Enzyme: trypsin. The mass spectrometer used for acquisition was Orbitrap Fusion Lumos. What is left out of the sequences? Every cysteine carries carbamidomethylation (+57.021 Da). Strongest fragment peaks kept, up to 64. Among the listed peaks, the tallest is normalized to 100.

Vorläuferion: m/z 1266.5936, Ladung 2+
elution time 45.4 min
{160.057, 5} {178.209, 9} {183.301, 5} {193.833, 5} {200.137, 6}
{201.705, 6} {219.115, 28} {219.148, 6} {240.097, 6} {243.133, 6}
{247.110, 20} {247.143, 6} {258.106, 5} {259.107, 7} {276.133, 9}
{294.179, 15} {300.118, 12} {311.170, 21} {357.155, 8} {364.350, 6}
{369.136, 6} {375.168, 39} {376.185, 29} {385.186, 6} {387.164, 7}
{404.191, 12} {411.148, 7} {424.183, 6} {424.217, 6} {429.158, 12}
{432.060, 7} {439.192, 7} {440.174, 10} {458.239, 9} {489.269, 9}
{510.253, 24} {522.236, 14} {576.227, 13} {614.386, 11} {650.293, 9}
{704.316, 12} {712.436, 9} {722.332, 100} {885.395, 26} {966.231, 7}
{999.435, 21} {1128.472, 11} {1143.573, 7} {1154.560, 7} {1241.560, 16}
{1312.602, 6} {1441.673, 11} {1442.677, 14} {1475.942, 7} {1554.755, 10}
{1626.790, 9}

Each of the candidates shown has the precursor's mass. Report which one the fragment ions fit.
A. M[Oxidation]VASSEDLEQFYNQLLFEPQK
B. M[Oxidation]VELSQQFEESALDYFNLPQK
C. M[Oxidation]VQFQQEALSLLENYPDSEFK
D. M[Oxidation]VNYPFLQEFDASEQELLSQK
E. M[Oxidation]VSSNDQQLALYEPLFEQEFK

C fits best. b and y ion matches: 1 for A, 2 for B, 13 for C, 1 for D and 2 for E.

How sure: 0.99
Annotation:
  219.12 a2
  240.10 QE-H2O internal
  243.13 LE internal
  247.11 b2
  258.11 QE internal
  276.13 QF internal
  294.18 y2
  300.12 PDS internal
  311.17 b3-CH4SO
  357.16 b3-H2O
  375.17 b3
  404.19 QFQ internal
  429.16 PDSE internal
  458.24 b4-CH4SO
  510.25 y4
  522.24 b4
  576.23 PDSEF internal
  650.29 b5
  704.32 y6-H2O
  722.33 y6
  885.40 y7
  999.44 y8
  1128.47 y9
  1241.56 y10
  1441.67 y12
  1442.68 y12+i
  1554.76 y13